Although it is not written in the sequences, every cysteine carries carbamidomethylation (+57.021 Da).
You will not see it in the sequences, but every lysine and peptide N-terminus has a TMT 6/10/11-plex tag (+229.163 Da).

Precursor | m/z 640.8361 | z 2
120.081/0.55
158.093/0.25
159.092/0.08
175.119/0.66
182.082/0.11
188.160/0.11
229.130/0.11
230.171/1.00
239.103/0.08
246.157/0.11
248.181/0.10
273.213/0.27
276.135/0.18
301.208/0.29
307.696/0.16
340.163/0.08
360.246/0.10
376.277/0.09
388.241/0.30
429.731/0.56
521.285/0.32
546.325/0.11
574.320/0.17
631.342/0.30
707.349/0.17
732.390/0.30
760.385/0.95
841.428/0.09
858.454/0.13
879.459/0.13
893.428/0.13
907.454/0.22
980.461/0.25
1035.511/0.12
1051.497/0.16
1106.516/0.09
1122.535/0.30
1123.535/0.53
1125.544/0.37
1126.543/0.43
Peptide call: ASWGEFQAR
Confidence: very high
Calculated monoisotopic mass: 1279.6512 Da | Precursor mass error: +5.0 ppm | Backbone bonds with an ion: 8 of 8 | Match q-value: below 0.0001 | Species: Mus musculus
Fragment matches:
ion	m/z
y1	175.119
y2	246.157
y4	521.285
y6	707.349
y7	893.428
y8	980.461
b1	301.208
b2	388.241
b3	574.320
b4	631.342
b5	760.385
b6	907.454
b7	1035.511
y1-NH3	158.093
y2-NH3	229.130
a1	273.213
a2	360.246
a3	546.325
a5	732.390
a6	879.459
internal FQ	276.135
immonium F	120.081
immonium W	159.092
whole tag	230.171

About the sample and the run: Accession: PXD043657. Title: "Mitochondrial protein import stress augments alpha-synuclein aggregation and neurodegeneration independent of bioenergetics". Sampled organism(s): Mus musculus. Sample details: material: spinal cord, Triton X-100 insoluble fraction; extract: 0.5% Triton X-100 insoluble fraction. Proteins were digested with trypsin. For these measurements the instrument was Orbitrap Fusion Lumos.